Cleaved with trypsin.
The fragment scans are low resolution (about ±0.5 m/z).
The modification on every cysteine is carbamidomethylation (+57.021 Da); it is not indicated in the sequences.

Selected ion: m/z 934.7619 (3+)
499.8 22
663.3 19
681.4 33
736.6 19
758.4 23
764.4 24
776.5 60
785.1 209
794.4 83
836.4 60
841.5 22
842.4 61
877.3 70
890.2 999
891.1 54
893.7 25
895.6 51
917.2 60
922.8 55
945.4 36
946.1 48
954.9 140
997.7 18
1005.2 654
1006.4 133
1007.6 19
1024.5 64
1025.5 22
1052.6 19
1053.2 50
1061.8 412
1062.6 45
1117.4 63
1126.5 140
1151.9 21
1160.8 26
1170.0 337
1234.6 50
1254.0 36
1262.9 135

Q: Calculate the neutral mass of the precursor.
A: Subtract 1.00728 from the m/z and multiply the result by 3: 2801.264 Da.

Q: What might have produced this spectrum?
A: DYGESELTEPLPDSASNPDSDYR[Label:13C(6)15N(4)]VK[Label:13C(6)15N(2)]
Confidence: 99%

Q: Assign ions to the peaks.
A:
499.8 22 none
663.3 19 none
681.4 33 none
736.6 19 none
758.4 23 b14-H2O++
764.4 24 none
776.5 60 none
785.1 209 y14++
794.4 83 b7
836.4 60 none
841.5 22 y15++
842.4 61 none
877.3 70 none
890.2 999 y16++
891.1 54 none
893.7 25 none
895.6 51 none
917.2 60 none
922.8 55 none
945.4 36 none
946.1 48 none
954.9 140 y17++
997.7 18 none
1005.2 654 y18++
1006.4 133 none
1007.6 19 none
1024.5 64 b9
1025.5 22 b9 13C
1052.6 19 none
1053.2 50 none
1061.8 412 y19++
1062.6 45 none
1117.4 63 none
1126.5 140 y20++
1151.9 21 none
1160.8 26 none
1170.0 337 y21++
1234.6 50 b11
1254.0 36 none
1262.9 135 y23++

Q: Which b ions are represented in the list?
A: b7, b9 and b11.

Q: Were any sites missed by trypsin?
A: No.